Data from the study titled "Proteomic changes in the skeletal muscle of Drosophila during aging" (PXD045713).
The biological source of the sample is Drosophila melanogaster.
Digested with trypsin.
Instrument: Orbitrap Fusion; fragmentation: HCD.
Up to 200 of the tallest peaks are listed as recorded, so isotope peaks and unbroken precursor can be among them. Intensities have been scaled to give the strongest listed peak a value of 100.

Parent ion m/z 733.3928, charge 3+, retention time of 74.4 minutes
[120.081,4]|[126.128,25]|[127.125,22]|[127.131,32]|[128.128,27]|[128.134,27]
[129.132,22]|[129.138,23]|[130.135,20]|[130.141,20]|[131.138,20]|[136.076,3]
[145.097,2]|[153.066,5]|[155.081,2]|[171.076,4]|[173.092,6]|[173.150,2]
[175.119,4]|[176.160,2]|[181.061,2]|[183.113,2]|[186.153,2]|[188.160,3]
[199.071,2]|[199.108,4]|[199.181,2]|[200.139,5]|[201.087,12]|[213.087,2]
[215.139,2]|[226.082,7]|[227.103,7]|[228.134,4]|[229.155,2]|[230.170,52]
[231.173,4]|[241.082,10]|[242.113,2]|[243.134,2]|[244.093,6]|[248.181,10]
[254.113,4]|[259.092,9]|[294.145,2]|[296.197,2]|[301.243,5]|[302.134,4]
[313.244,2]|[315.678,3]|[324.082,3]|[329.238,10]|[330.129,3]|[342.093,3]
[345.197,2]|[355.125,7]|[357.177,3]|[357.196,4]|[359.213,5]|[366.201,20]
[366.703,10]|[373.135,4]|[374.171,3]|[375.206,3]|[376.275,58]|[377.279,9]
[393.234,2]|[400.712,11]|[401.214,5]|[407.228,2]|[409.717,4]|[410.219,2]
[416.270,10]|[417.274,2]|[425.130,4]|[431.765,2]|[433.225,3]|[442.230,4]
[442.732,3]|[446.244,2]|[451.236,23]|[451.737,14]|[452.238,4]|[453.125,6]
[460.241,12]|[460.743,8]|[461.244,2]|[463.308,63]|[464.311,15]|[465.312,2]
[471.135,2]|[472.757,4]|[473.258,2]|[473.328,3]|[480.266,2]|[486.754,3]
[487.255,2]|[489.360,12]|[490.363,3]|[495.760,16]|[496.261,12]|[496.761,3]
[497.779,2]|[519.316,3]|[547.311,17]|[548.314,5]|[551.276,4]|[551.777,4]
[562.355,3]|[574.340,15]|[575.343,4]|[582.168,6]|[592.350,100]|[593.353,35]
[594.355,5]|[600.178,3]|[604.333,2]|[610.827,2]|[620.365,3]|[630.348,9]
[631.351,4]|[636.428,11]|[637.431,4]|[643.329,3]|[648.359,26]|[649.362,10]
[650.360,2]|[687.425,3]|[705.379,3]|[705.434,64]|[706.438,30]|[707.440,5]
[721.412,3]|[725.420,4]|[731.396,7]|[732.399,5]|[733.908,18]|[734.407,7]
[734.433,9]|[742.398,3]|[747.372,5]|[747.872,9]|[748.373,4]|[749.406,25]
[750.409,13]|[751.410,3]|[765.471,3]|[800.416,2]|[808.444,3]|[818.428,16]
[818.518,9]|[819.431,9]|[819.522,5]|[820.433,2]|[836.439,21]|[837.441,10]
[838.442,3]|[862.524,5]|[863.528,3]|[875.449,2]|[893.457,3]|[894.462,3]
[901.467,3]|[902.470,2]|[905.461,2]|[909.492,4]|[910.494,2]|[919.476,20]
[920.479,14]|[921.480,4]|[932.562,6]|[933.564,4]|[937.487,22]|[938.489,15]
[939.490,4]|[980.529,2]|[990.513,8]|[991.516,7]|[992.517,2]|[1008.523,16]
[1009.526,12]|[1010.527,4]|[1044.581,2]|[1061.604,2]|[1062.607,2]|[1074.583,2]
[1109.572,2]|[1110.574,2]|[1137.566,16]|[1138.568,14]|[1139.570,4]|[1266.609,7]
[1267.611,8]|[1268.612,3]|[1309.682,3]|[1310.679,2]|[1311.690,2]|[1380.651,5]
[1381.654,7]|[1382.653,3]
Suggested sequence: (+229.16)-VSMTTSTAEENLIESK(+229.16)
Confidence: 0.99
Formula: C87[13C]8H162N20[15N]2O34S
Theoretical neutral mass: 2197.1554 Da
Precursor error: +0.6 ppm
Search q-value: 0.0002
Annotated peaks: y3 at 592.350, y4 at 705.434, y2 at 463.308, y1 at 376.275, intact tag at 230.170, y3 isotope at 593.353, tag reporter at 127.131, y4 isotope at 706.438, tag reporter at 128.134, tag reporter at 128.128, b4 at 648.359, b5 at 749.406, tag reporter at 126.128, tag reporter at 129.138, tag reporter at 127.125, b7 at 937.487, tag reporter at 129.132, b6 at 836.439, tag reporter at 130.135, tag reporter at 130.141, tag reporter at 131.138, b7-H2O at 919.476, b3 at 547.311, b8 at 1008.523, b6-H2O at 818.428, b9 at 1137.566, y3-H2O at 574.340, y2 isotope at 464.311, b7 isotope at 938.489, b7-H2O isotope at 920.479, b9 isotope at 1138.568, b5 isotope at 750.409, b8 isotope at 1009.526, int AE at 201.087, b6 isotope at 837.441, int EE-H2O at 241.082, b1 at 329.238, b4 isotope at 649.362, b2 at 416.270, int EE at 259.092, y5 at 818.518, y1 isotope at 377.279, b4-H2O at 630.348, b6-H2O isotope at 819.431, b8-H2O at 990.513, b10 isotope at 1267.611, int EN-H2O at 226.082, b5-H2O at 731.396, b10 at 1266.609, b8-H2O isotope at 991.516, b11 isotope at 1381.654, int EEN-H2O at 355.125, int EN at 244.093, y6 at 932.562, int TA at 173.092, b11 at 1380.651, y5 isotope at 819.522, int NL-CO at 200.139, a1 at 301.243, b3 isotope at 548.314, y3 2nd isotope at 594.355, y4 2nd isotope at 707.440, b5-H2O isotope at 732.399, b9 2nd isotope at 1139.570, y6 isotope at 933.564, intact tag isotope at 231.173, y3-H2O isotope at 575.343, b8 2nd isotope at 1010.527, b7 2nd isotope at 939.490, b7-H2O 2nd isotope at 921.480, int NL at 228.134, b4-H2O isotope at 631.351, a7 at 909.492, int TAE at 302.134, int EEN at 373.135, int AEE at 330.129, b10 2nd isotope at 1268.612, b5 2nd isotope at 751.410, a6 at 808.444, b6 2nd isotope at 838.442, b11 2nd isotope at 1382.653, a5 at 721.412, int ENL at 357.177, a3 at 519.316, y4-H2O at 687.425, a4 at 620.365, a7 isotope at 910.494, b6-H2O 2nd isotope at 820.433, a8 at 980.529, int IE-CO at 215.139, y7 at 1061.604, int IE at 243.134, y7 isotope at 1062.607, b4 2nd isotope at 650.360, a9 at 1109.572, b8-H2O 2nd isotope at 992.517, int TA-CO at 145.097, int TA-H2O at 155.081, a9 isotope at 1110.574, y7-NH3 at 1044.581, y2 2nd isotope at 465.312, b2 isotope at 417.274